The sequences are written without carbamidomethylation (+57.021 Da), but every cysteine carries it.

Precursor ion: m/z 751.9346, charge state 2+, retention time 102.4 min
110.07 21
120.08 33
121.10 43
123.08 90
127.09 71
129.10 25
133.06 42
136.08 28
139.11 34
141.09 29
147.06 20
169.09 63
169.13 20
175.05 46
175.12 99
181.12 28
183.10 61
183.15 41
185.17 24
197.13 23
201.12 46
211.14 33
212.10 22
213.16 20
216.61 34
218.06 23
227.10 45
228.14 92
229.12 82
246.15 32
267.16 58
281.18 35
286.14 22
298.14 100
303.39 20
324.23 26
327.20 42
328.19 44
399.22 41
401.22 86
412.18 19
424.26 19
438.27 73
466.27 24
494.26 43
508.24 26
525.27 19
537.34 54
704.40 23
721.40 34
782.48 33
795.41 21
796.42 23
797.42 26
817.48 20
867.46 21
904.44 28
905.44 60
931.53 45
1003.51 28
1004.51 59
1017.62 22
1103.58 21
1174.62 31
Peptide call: INPEAPVPILNVLN
Match confidence: 90%
Chemical formula: C69H115N17O20
Theoretical neutral mass: 1501.8504 Da
Precursor error: +2.8 ppm
Share of listed intensity explained: 18%
Bond coverage: 6 of 13
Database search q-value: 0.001
Source protein: Bifunctional protein HldE (hldE_2, A0A2L1CCT7)
Residues: 21-34
Species: Methanococcus maripaludis
Termini: one end was not made by the enzyme
Labelled peaks:
133.06	y(1)
228.14	b(2)
229.12	y(2)-NH3
246.15	y(2)
327.20	y(3)-H2O
328.19	y(3)-NH3
508.24	b(5)-NH3
525.27	b(5)
782.48	y(7)
931.53	b(9)

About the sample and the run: Origin (species): Methanococcus maripaludis. Sample details: strain: JJ (DSM 2067); genome: CP026606; material: cells; medium: McSe medium. The enzyme used for digestion was trypsin. The measurements used Q Exactive as the mass spectrometer and HCD for fragmentation.